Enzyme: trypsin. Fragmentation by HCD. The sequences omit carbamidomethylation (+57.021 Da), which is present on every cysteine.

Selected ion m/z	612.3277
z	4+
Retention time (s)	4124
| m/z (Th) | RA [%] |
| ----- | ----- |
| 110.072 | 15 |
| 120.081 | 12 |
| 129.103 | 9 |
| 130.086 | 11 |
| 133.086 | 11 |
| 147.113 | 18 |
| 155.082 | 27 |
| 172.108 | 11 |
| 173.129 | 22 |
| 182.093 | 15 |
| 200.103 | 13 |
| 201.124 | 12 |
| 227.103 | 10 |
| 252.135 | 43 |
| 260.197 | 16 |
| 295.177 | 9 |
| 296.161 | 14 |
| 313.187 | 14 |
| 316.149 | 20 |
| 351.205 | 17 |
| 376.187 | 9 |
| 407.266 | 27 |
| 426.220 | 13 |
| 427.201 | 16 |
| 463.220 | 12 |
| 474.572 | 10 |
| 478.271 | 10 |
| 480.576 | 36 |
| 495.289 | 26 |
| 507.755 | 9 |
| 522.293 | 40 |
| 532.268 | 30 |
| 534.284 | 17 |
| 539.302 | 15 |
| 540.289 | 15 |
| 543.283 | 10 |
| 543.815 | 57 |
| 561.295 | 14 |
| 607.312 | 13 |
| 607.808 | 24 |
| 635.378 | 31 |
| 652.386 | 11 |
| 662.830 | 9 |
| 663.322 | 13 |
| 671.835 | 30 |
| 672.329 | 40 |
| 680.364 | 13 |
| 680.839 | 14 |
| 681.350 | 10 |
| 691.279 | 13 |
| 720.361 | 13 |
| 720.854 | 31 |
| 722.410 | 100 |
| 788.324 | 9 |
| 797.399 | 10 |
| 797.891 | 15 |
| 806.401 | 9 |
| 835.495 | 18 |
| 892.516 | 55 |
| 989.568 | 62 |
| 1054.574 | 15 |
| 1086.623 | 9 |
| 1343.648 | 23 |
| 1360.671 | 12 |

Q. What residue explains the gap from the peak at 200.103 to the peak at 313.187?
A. Peak-to-peak difference 113.084; matches leucine or isoleucine (L/I), residue mass 113.084.

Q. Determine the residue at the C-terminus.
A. K, that is, lysine.

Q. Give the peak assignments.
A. 147.113 y_1 | 260.197 y_2 | 407.266 y_3 | 522.293 y_4 | 635.378 y_5 | 722.410 y_6 | 835.495 y_7 | 892.516 y_8 | 989.568 y_9 | 495.289 y_9++ | 1086.623 y_10 | 543.815 y_10++ | 534.284 y_19++++ | 200.103 b_2 | 313.187 b_3 | 1360.671 b_12 | 680.839 b_12++ | 806.401 b_15++ | 129.103 y_1-H2O | 130.086 y_1-NH3 | 182.093 b_2-H2O | 295.177 b_3-H2O | 296.161 b_3-NH3 | 426.220 b_4-H2O | 427.201 b_4-NH3 | 539.302 b_5-H2O | 540.289 b_5-NH3 | 652.386 b_6-H2O | 543.283 b_10-NH3++ | 607.312 b_11-H2O++ | 607.808 b_11-NH3++ | 1343.648 b_12-NH3 | 671.835 b_12-H2O++ | 672.329 b_12-NH3++ | 720.361 b_13-H2O++ | 720.854 b_13-NH3++ | 797.399 b_15-H2O++ | 797.891 b_15-NH3++ | 172.108 a_2 | 155.082 internal PG | 173.129 internal LS-CO | 201.124 internal LS | 227.103 internal EP | 252.135 internal PPG | 316.149 internal SLD | 376.187 internal LDF | 463.220 internal SLDF | 110.072 imm(H) | 120.081 imm(F)

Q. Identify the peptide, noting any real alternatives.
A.
#1 QALMLLHGHTEEPPGLSLDFLK, probability 99%